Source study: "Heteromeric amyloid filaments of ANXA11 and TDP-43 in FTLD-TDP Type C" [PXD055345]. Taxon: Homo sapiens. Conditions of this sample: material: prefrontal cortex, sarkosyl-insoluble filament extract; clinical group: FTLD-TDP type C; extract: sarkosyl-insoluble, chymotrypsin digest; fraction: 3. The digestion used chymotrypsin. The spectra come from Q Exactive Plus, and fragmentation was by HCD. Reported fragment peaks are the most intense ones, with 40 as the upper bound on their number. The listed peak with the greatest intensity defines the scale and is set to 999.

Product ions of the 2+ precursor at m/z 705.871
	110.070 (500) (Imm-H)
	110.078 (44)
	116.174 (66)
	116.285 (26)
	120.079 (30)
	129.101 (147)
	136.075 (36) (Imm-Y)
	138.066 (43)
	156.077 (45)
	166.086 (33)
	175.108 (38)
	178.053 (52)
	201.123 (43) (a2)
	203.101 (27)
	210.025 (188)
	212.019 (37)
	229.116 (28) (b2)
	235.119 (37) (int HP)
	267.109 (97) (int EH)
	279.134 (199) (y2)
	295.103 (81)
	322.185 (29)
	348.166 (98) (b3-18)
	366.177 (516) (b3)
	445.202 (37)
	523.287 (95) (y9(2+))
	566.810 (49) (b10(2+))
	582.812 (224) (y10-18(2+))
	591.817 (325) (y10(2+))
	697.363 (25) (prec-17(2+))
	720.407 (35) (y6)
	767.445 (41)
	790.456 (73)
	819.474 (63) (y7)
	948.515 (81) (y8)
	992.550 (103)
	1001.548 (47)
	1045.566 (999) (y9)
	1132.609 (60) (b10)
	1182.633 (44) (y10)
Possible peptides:
#1 VEHPEVARLTPY (confidence 0.99)
Formula: C64H99N17O19
Explained intensity: 75%
Cleavages seen: 6 of 11
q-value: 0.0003
From protein: Probable ATP-dependent RNA helicase DDX17 (DDX17, Q92841)
Position in protein: 136-147
Neutral mass: 1409.727 Da
Order taken from the database: V1-E2, A7-T10, P11-Y12